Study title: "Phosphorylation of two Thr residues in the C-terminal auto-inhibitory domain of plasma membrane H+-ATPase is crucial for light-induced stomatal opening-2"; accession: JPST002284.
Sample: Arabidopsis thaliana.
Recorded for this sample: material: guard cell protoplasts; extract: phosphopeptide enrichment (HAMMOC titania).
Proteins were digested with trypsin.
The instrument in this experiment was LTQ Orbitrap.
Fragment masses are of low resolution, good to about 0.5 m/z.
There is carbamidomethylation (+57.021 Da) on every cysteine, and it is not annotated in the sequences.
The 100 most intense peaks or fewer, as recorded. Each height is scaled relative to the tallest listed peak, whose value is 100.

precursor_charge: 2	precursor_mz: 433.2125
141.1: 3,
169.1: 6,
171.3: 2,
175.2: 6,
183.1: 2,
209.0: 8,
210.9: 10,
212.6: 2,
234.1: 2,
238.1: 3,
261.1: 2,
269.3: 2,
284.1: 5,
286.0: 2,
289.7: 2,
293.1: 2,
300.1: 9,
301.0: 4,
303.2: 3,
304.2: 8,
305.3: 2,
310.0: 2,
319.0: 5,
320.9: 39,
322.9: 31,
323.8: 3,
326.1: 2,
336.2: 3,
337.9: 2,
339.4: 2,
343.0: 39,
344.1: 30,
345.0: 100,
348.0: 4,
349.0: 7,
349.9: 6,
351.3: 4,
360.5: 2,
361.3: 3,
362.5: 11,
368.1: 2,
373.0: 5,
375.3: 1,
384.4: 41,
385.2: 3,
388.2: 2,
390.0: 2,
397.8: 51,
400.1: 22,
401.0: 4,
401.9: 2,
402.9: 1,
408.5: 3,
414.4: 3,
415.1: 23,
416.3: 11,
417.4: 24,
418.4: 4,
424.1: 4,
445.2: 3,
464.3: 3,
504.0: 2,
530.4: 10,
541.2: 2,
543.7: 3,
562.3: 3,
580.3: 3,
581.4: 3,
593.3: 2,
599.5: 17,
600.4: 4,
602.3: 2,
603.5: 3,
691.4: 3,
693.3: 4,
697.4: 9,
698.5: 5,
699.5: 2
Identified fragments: 175.2 y1+ +R; 304.2 y2+ +E; 417.4 y3+ +L; 530.4 y4+ +I; 697.4 y5+ +S[Phospho]; 397.8 y6++ +P; 169.1 b2+ +AP; 336.2 b3+ +S[Phospho]; 562.3 b5+ +IL; 691.4 b6+ +E; 599.5 y5-H3PO4+; 238.1 b3-H3PO4+; 351.3 b4-H3PO4+; 464.3 b5-H3PO4+; 593.3 b6-H3PO4+; 141.1 a2+; 384.4 p-H3PO4++; 418.4 y3+ M+1; 600.4 y5-H3PO4+ M+1; 698.5 y5+ M+1
Candidates, best first: {"APS[Phospho]ILER": 0.99}
Precursor error: -0.2 ppm; Matched intensity: 31%; Cleavages seen: 6 of 6; Measured neutral mass: 864.410 Da